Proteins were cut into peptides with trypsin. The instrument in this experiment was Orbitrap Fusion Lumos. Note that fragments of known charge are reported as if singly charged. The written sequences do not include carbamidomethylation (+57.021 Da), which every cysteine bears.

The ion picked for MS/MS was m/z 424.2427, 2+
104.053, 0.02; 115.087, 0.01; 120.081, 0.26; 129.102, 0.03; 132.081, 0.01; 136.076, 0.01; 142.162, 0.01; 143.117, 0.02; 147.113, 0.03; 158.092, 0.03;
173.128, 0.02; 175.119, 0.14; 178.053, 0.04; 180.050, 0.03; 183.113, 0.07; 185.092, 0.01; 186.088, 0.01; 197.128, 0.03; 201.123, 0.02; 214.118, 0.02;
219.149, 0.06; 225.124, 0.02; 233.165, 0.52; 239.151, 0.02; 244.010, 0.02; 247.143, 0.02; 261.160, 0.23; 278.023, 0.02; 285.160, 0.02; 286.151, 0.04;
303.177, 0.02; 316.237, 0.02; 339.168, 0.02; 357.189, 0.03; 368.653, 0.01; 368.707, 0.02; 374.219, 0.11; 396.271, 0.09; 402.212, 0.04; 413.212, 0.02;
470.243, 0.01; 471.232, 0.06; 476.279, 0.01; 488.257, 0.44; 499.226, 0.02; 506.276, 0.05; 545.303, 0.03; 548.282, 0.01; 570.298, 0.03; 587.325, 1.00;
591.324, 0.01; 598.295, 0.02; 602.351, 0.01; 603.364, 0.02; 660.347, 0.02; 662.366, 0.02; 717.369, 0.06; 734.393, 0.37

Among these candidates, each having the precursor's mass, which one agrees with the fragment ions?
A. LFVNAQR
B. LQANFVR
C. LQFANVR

Chosen: A (LFVNAQR). For the b and y ions, the match counts are 8 for A, 2 for B and 2 for C.

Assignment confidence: secure
Fragment assignments:
120.081,imm F
158.092,y1-NH3
175.119,y1
186.088,internal NA
214.118,internal VN
219.149,internal FV-CO
233.165,a2
247.143,internal FV
261.160,b2
286.151,y2-NH3
303.177,y2
357.189,y3-NH3
374.219,y3
413.212,internal VNAQ
471.232,y4-NH3
488.257,y4
545.303,b5
570.298,y5-NH3
587.325,y5
717.369,y6-NH3
734.393,y6